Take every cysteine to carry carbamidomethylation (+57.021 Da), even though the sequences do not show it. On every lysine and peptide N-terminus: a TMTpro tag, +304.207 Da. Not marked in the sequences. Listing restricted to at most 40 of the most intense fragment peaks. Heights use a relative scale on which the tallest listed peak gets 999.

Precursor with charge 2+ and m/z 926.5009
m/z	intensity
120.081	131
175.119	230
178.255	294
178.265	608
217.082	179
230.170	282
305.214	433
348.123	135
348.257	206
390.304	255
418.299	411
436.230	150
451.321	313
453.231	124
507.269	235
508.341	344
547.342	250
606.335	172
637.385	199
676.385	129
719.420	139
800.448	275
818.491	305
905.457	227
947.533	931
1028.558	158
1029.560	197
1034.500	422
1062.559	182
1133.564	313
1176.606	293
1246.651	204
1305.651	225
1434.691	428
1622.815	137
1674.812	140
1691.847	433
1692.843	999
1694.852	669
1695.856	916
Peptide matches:
1. IEENDEVLVAGFGR: fairly confident, 90%
Molecular formula: C75[13C]7H131N19[15N]2O27
Theoretical neutral mass: 1850.9699 Da
Precursor error: +9.4 ppm
Bonds covered: 11 of 13
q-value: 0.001
Measured neutral mass: 1850.987 Da
Peptide ends: one end was not made by the enzyme
Fragment assignments: 175.119 (y1) | 436.230 (y4) | 507.269 (y5) | 606.335 (y6) | 719.420 (y7) | 818.491 (y8) | 947.533 (y9) | 1062.559 (y10) | 1176.606 (y11) | 1305.651 (y12) | 1434.691 (y13) | 418.299 (b1) | 547.342 (b2) | 676.385 (b3) | 905.457 (b5) | 1034.500 (b6) | 1133.564 (b7) | 1246.651 (b8) | 390.304 (a1) | 120.081 (imm(F)) | 305.214 (intact tag)

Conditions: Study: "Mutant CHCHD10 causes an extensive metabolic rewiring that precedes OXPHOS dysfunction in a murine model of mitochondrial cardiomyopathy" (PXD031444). The sample derives from Mus musculus. Proteins were digested with trypsin. MS/MS on Orbitrap Fusion Lumos, fragmentation by HCD.